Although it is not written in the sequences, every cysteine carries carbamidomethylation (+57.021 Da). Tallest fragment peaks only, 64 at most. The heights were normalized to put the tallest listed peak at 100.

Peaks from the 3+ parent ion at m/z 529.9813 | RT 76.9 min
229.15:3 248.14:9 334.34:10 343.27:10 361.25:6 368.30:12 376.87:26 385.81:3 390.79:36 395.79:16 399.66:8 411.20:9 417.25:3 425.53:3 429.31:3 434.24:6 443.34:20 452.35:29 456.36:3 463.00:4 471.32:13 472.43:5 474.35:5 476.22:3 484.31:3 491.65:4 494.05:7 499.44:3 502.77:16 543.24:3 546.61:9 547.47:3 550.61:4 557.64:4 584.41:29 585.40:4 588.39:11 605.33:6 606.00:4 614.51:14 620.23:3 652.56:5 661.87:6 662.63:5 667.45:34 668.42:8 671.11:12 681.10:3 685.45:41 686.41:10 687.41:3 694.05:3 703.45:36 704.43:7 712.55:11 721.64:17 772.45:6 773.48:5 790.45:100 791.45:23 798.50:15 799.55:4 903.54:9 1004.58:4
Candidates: {"KAASILTISDNLITK": "99%"}
Modifications: none; Theoretical neutral mass: 1586.9243 Da; Matched intensity: 74%; Protein match: Uridine phosphorylase (deoD, Q601A5); Protein positions: 195-209; Measured neutral mass: 1586.922 Da
Assigned peaks: y2 +TK = 248.14, y3 +I = 361.25, y4 +L = 474.35, y5 +N = 588.39, y6 +D = 703.45, y7 +S = 790.45, y7^2+ = 395.79, y8 +I = 903.54, y8^2+ = 452.35, y9 +T = 1004.58, y9^2+ = 502.77, b5 = 471.32, b6 +L = 584.41, b7 +T = 685.45, b8 +I = 798.50, b8^2+ = 399.66, b12^2+ = 614.51, b13^2+ +I = 671.11, y4-H2O = 456.36, y7-H2O = 772.45, b7-H2O = 667.45, b7-H2O^2+ = 334.34, b8-H2O^2+ = 390.79, b14-H2O^2+ = 712.55, b7^2+ or y3-H2O = 343.27, b14^2+ or y14-H2O^2+ = 721.64, b5 13C = 472.43, b6 13C = 585.40, y6 13C = 704.43, y7 13C = 791.45, b8 13C = 799.55

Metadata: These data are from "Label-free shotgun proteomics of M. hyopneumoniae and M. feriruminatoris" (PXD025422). Species listed for the study: Mesomycoplasma hyopneumoniae 232 and Mycoplasma feriruminatoris. Whole-proteome label-free shotgun comparison of a slow-growing mycoplasma (M. hyopneumoniae) and a fast-growing one (M. feriruminatoris) to study proteome features linked to growth rate. Cells of each species were grown in their own medium, lysed with urea or SDS buffer, with two biological replicates per condition and species. Experimental condition: strain: 232; material: cells; medium: Hayflick medium without glucose with 0.5% sodium pyruvate; time: 48 h growth. Protease used: trypsin. The fragmentation method was CID, and the measurements were made on LTQ Orbitrap Velos. The fragment scans are low resolution (about ±0.5 m/z).